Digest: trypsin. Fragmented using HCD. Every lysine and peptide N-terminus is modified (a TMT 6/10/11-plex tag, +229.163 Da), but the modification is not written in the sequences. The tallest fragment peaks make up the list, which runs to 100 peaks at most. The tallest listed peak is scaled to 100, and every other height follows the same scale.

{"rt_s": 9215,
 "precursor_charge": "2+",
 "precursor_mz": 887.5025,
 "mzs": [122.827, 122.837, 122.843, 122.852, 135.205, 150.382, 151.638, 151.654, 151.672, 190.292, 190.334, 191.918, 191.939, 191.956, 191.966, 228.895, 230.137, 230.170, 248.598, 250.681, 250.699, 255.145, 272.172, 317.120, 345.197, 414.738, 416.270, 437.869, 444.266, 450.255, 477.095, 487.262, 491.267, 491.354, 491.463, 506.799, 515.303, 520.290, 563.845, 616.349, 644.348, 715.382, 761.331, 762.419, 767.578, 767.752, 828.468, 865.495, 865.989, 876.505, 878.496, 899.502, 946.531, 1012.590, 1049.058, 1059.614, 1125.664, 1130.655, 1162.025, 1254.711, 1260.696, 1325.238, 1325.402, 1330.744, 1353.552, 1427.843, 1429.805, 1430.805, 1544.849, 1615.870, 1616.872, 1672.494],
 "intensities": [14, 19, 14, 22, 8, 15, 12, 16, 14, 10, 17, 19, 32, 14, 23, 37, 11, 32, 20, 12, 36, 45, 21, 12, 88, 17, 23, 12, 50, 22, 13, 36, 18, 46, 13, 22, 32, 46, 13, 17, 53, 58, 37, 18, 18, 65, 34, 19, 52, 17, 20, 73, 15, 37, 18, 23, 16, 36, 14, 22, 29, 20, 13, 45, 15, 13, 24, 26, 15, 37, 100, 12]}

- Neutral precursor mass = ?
  1772.990 Da. Working: subtract the proton mass 1.00728 from the m/z, then multiply by 2.

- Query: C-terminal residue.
  Arginine, written R.

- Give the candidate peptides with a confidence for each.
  {"DVAEALAILEFTPR": 0.99}

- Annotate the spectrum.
  230.170 is whole tag, 255.145 is y2-NH3, 272.172 is y2, 345.197 is b1, 416.270 is a2, 444.266 is b2, 515.303 is b3, 520.290 is y4, 616.349 is a4, 644.348 is b4, 715.382 is b5, 762.419 is y6, 828.468 is b6, 878.496 is precursor-H2O 2+, 899.502 is b7, 946.531 is y8, 1012.590 is b8, 1059.614 is y9, 1125.664 is b9, 1130.655 is y10, 1254.711 is b10, 1330.744 is y12, 1429.805 is y13, 1430.805 is y13 13C

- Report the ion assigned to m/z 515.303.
  The peak at m/z 515.303 belongs to b3, i.e. the first 3 residues (DVA), charge 1+.

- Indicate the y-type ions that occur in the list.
  y2, y4, y6, y8, y9, y10, y12 and y13.

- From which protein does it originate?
  Large ribosomal subunit protein uL22 (rplV, A0AAX0JZN4), residues 33 to 46.